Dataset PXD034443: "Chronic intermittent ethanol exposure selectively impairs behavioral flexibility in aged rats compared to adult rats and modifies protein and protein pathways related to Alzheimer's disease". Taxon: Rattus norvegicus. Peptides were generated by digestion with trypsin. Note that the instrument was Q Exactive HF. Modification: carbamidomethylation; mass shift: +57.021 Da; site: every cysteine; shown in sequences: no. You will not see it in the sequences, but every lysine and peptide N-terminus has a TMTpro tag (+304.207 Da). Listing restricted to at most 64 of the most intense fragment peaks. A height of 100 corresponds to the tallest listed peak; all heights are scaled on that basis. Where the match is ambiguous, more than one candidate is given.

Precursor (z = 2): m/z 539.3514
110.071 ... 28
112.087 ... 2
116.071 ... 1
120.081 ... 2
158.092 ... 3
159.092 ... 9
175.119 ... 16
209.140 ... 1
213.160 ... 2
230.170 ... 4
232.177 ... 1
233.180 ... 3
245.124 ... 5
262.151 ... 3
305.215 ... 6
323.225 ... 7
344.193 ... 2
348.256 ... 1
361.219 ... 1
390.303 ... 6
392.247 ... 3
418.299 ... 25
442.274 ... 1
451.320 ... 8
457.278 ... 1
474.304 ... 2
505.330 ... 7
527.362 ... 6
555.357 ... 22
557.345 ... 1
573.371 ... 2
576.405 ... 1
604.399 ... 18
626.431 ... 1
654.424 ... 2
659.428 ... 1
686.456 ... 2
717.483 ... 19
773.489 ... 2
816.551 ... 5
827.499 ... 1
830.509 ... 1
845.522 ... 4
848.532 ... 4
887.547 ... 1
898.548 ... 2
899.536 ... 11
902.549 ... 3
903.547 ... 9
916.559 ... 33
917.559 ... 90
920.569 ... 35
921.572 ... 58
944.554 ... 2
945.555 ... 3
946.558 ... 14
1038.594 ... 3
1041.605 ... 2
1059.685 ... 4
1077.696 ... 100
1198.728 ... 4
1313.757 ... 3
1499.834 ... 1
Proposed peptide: SLVLVSR
Confidence in the match: very high, 99%
Modified residues: only the fixed ones | Molecular formula: C42[13C]7H89N11[15N]2O13 | Calculated monoisotopic mass: 1076.6878 Da | Error: +0.4 ppm | Matched intensity: 35% | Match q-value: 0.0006 | Neutral mass: 1076.688 Da
Fragment ions: 112.087 imm. R-NH3; 158.092 y1-NH3+; 175.119 y1+; 245.124 y2-NH3+; 262.151 y2+; 305.215 tag ion; 344.193 y3-NH3+; 361.219 y3+; 392.247 b1+; 457.278 y4-NH3+; 474.304 y4+; 505.330 b2+; 555.357 y5-H2O+; 573.371 y5+; 576.405 a3+; 604.399 b3+; 686.456 y6+; 717.483 b4+; 816.551 b5+; 1077.696 p+